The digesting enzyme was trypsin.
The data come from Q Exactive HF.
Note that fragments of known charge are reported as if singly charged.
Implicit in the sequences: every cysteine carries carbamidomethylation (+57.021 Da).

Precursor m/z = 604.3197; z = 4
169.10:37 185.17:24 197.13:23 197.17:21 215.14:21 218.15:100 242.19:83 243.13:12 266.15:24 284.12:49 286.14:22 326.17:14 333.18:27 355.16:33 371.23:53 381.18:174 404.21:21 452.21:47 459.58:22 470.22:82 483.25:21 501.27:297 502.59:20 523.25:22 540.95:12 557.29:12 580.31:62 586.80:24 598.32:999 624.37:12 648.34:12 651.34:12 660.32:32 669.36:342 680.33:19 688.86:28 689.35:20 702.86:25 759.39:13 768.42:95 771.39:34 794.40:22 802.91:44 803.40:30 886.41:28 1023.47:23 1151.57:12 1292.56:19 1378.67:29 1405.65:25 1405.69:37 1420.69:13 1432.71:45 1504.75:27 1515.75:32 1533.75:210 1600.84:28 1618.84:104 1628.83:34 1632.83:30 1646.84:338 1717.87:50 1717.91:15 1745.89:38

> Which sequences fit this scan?
LKEGEVDDHKGPVELVAPPADAK, very strong

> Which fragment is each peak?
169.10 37 internal AP
185.17 24 ?
197.13 23 internal PV
197.17 21 ?
215.14 21 internal EL-CO
218.15 100 y2
242.19 83 b2
243.13 12 internal EL
266.15 24 internal APP
284.12 49 internal PAD
286.14 22 internal GEV
326.17 14 ?
333.18 27 y3
355.16 33 internal PADA
371.23 53 b3
381.18 174 internal PPAD
404.21 21 y4
452.21 47 internal PPADA
459.58 22 ?
470.22 82 ?
483.25 21 y5-H2O
501.27 297 y5
502.59 20 ?
523.25 22 ?
540.95 12 ?
557.29 12 b5
580.31 62 y6-H2O
586.80 24 ?
598.32 999 y6
624.37 12 ?
648.34 12 ?
651.34 12 y7-H2O
660.32 32 ?
669.36 342 y7
680.33 19 ?
688.86 28 ?
689.35 20 ?
702.86 25 b13^2+
759.39 13 ?
768.42 95 ?
771.39 34 b7
794.40 22 ?
802.91 44 ?
803.40 30 ?
886.41 28 b8
1023.47 23 b9
1151.57 12 b10
1292.56 19 ?
1378.67 29 ?
1405.65 25 ?
1405.69 37 ?
1420.69 13 ?
1432.71 45 ?
1504.75 27 ?
1515.75 32 b14-H2O
1533.75 210 b14
1600.84 28 ?
1618.84 104 a15
1628.83 34 b15-H2O
1632.83 30 ?
1646.84 338 b15
1717.87 50 ?
1717.91 15 a16
1745.89 38 b16

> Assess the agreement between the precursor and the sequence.
Calculated m/z: 604.3195; error: +0.3 ppm.